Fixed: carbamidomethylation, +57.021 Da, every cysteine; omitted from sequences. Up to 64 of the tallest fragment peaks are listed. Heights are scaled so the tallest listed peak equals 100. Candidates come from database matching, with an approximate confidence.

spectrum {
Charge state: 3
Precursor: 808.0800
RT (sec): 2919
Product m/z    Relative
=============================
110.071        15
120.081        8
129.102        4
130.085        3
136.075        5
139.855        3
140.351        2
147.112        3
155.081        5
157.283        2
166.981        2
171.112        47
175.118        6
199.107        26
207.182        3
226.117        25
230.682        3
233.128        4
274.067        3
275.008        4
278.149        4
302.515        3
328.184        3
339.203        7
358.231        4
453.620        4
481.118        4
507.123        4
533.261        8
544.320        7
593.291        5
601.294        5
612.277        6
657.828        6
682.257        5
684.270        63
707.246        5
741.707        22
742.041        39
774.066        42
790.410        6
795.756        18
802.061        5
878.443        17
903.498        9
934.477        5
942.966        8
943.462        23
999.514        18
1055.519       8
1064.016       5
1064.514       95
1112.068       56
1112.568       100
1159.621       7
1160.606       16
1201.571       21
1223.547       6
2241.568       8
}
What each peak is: 175.118 (y1 +R) | 544.320 (y5) | 1064.514 (y9) | 1201.571 (y10 +H) | 601.294 (y10++) | 657.828 (y11++ +L) | 878.443 (y15++) | 942.966 (y16++ +E) | 999.514 (y17++ +L) | 1112.068 (y19++ +PQ) | 741.707 (y19+++) | 1160.606 (y20++ +P) | 774.066 (y20+++) | 199.107 (b2 +TP) | 328.184 (y6-H2O++) | 278.149 (b3-H2O) | 171.112 (a2) | 802.061 (precursor-NH3+++) | 226.117 (int(PQ)) | 339.203 (int(PQL)) | 110.071 (imm. H) | 136.075 (imm. Y) | 742.041 (y19+++ iso1) | 943.462 (y16++ iso1) | 1112.568 (y19++ iso1)
Match: TPPQLEALQELHPYMEGAQLR via the M+1 peak
Conf.: 0.90
Next best: -
Mods: none; Chemical formula: C107H169N29O33S; Share of listed intensity explained: 73%; Backbone bonds with an ion: 10 of 20; Source protein: Nucleolar pre-ribosomal-associated protein 1 (URB1, O60287); Taxon: Homo sapiens; Observed mass: 2421.218 Da (M+1 peak); Order not fixed by the main ion series: P3-Q4, A7-E10, P13-E16, G17-L20

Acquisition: Organism: Homo sapiens. Proteolysis: trypsin. Fragment ions were generated by HCD.